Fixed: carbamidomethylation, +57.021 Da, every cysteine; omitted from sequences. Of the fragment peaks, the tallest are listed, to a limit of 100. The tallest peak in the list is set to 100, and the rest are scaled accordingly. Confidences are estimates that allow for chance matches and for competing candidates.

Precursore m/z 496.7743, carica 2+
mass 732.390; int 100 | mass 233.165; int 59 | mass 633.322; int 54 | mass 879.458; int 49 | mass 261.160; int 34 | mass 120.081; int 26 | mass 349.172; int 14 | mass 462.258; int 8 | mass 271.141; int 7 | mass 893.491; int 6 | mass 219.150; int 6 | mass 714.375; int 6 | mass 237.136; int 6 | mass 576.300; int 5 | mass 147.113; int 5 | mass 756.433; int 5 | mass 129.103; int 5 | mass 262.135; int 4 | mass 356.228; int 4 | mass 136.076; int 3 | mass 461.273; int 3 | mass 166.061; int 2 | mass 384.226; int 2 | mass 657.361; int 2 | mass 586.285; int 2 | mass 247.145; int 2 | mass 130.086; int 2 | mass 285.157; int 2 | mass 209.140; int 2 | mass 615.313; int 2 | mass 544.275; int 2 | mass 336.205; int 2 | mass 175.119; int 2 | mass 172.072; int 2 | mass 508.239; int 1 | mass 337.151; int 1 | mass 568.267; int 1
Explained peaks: 147.11 -> y1 +K; 349.17 -> y3 +SD; 462.26 -> y4 +L; 576.30 -> y5 +N; 633.32 -> y6 +G; 732.39 -> y7 +V; 879.46 -> y8 +F; 261.16 -> b2 +IF; 129.10 -> y1-H2O; 130.09 -> y1-NH3; 615.31 -> y6-H2O; 233.17 -> a2; 172.07 -> internal GN; 219.15 -> internal FV-CO; 247.15 -> internal FV; 271.14 -> internal VGN; 285.16 -> internal GNL; 384.23 -> internal VGNL; 120.08 -> imm. F
Candidates:
- IFVGNLSDK, very strong
Modified residues: none | Elemental formula: C45H73N11O14 | Precursor mass error: +0.2 ppm | Share of listed intensity explained: 88% | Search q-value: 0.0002 | Order not fixed by the main ion series: S7-D8

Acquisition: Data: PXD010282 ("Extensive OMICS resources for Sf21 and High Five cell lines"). The study covers Spodoptera frugiperda and Trichoplusia ni. Experimental condition: strain: High Five; material: cells; extract: tryptic peptides, high pH reversed-phase prefractionated; method: MaxQuant Andromeda peak list, HCD FTMS. Protease: trypsin. Note that fragments of known charge are reported as if singly charged.